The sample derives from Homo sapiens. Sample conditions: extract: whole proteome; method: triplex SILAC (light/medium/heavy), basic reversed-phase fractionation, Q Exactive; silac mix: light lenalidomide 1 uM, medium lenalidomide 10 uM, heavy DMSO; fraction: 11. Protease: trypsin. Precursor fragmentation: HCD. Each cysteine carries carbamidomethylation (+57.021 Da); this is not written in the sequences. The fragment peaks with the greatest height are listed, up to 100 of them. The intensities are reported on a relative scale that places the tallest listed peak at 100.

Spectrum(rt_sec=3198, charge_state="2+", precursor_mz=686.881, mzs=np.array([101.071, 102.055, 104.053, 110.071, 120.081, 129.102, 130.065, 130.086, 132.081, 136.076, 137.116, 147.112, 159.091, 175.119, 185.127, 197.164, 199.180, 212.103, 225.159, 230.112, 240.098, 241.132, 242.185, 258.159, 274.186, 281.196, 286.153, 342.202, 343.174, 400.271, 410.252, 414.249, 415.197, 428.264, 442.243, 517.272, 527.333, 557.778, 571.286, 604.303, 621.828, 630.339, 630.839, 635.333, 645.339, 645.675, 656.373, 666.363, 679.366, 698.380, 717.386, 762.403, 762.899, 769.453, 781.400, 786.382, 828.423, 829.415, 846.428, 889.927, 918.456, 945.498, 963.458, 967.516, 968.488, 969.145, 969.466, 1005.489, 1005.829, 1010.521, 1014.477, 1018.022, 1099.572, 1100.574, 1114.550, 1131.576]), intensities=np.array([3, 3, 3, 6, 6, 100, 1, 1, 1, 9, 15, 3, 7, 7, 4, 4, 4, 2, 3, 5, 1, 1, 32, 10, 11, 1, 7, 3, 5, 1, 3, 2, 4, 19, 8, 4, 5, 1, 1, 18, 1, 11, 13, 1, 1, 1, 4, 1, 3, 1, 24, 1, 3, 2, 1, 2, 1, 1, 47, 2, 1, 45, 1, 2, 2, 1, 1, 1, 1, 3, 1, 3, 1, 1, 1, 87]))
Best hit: LKWVEISNEVR, probability 0.99
Elemental formula: C62H101N17O18
Calculated monoisotopic mass: 1371.7510 Da
Explained intensity: 63%
Taxon: Homo sapiens
Observed mass: 1371.747 Da
Interpreted peaks: 1131.576 = y9, 846.428 = y7, 945.498 = y8, 242.185 = b2, 717.386 = y6, 428.264 = b3, 604.303 = y5, 630.839 = y10++ iso1, 630.339 = y10++, 274.186 = y2, 258.159 = internal-WV-CO, 175.119 = y1, 159.091 = W immonium, 286.153 = internal-WV, 527.333 = b4, 415.197 = internal-WVE, 517.272 = y4, 656.373 = b5, 225.159 = b2-NH3, 102.055 = E immonium, 342.202 = internal-VEI, 410.252 = b3-H2O, 414.249 = internal-KWV, 769.453 = b6, 557.778 = y9-NH3++, 1114.550 = y9-NH3, 1100.574 = b9 iso1, 1099.572 = b9, 621.828 = y10-NH3++, 400.271 = a3, 828.423 = y7-H2O